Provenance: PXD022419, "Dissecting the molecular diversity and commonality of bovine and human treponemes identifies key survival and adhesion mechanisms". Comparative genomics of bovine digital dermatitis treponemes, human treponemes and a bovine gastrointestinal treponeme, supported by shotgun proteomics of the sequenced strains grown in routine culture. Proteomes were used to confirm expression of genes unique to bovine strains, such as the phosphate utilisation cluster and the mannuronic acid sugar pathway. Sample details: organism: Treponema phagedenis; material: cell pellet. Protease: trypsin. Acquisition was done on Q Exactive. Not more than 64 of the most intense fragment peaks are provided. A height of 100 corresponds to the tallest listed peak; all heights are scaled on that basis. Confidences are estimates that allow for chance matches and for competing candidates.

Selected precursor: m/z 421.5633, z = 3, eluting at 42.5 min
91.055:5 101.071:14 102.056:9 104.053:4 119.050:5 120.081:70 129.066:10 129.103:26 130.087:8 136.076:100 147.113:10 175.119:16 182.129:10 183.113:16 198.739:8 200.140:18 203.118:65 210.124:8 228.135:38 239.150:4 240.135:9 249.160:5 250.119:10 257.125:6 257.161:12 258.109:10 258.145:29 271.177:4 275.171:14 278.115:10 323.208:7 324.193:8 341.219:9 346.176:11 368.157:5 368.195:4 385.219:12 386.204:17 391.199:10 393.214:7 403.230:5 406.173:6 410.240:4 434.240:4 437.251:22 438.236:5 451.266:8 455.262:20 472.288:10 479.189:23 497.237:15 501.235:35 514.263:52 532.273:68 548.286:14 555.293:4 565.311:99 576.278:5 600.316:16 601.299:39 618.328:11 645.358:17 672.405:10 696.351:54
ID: QVLNYLEQQK, 99%
Modified residues: none | From protein: Flagellar filament outer layer protein (flaA, A0A0B7GZY3) | Precursor neutral mass: 1261.668 Da | Stretches of unproven order: Q1-V2
Peak labels:
101.071: a(1)+
102.056: imm. E
129.103: y(1)-H2O+
130.087: y(1)-NH3+
136.076: imm. Y
147.113: y(1)+
200.140: a(2)+
210.124: b(2)-H2O+
228.135: b(2)+
250.119: internal-NY-CO
257.125: internal-QQ
257.161: y(2)-H2O+
258.109: internal-EQ
258.145: y(2)-NH3+
275.171: y(2)+
278.115: internal-NY
323.208: b(3)-H2O+
324.193: b(3)-NH3+
341.219: b(3)+
385.219: y(3)-H2O+
386.204: y(3)-NH3+
391.199: internal-LNY
403.230: y(3)+
437.251: b(4)-H2O+
438.236: b(4)-NH3+
455.262: b(4)+
514.263: y(4)-H2O+
532.273: y(4)+
600.316: b(5)-H2O+
601.299: b(5)-NH3+
618.328: b(5)+
645.358: y(5)+